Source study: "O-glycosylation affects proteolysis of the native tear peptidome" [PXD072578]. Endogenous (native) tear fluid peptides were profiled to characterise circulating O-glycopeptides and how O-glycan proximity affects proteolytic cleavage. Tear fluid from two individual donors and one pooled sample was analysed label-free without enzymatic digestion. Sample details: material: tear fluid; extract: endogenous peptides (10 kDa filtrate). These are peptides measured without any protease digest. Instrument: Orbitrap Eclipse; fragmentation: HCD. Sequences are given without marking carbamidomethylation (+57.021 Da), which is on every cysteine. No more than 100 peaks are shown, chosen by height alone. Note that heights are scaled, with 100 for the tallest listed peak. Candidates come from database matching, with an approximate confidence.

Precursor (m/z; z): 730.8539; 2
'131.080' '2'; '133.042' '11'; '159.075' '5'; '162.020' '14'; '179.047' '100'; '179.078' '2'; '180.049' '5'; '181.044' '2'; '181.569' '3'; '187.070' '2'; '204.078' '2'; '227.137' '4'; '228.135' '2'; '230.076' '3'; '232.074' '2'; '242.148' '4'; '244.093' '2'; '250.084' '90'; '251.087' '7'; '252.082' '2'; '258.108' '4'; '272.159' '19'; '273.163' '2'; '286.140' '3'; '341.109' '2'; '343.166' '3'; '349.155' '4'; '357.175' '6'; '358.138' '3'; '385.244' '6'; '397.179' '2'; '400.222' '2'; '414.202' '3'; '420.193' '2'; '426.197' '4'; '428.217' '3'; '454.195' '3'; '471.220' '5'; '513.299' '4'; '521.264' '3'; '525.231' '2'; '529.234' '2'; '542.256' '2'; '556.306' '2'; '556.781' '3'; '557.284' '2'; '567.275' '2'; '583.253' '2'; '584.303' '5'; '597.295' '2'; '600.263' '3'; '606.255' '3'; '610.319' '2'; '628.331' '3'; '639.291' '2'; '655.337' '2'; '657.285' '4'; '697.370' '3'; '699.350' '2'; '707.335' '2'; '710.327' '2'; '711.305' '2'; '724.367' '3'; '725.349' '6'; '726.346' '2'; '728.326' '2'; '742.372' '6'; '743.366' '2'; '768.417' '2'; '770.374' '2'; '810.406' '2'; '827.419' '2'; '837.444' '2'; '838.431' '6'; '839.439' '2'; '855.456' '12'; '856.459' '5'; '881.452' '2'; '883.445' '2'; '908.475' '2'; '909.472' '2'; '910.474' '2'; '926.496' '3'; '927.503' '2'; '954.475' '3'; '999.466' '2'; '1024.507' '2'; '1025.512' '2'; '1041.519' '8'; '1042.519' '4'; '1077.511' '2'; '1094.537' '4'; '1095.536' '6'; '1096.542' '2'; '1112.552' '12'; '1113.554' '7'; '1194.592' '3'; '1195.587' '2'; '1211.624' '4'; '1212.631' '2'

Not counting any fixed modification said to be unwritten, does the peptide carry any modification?
None to report.

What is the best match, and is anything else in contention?
SALLQDNIADAVAC (prob. 0.99)

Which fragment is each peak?
179.047  y1
250.084  y2
349.155  y3
420.193  y4
606.255  y6
159.075  b2
272.159  b3
385.244  b4
513.299  b5
628.331  b6
742.372  b7
855.456  b8
926.496  b9
1041.519  b10
1112.552  b11
1211.624  b12
232.074  y2-18
610.319  b6-18
724.367  b7-18
725.349  b7-17
837.444  b8-18
838.431  b8-17
908.475  b9-18
909.472  b9-17
1024.507  b10-17
1094.537  b11-18
1095.536  b11-17
1194.592  b12-17
131.080  a2
187.070  AD internal
228.135  NI internal
230.076  DN internal
242.148  LQ internal
244.093  QD internal
258.108  ADA internal
286.140  DAV internal
357.175  LQD internal
358.138  QDN internal
471.220  LQDN internal
133.042  C(cam) immonium
180.049  y1 iso1
251.087  y2 iso1
273.163  b3 iso1
726.346  b7-17 iso1
839.439  b8-17 iso1
856.459  b8 iso1
910.474  b9-17 iso1
927.503  b9 iso1
1025.512  b10-17 iso1
1042.519  b10 iso1
1096.542  b11-17 iso1
1113.554  b11 iso1
1195.587  b12-17 iso1
1212.631  b12 iso1

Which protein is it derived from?
Lysozyme C (LYZ, P61626), residues 100 to 113.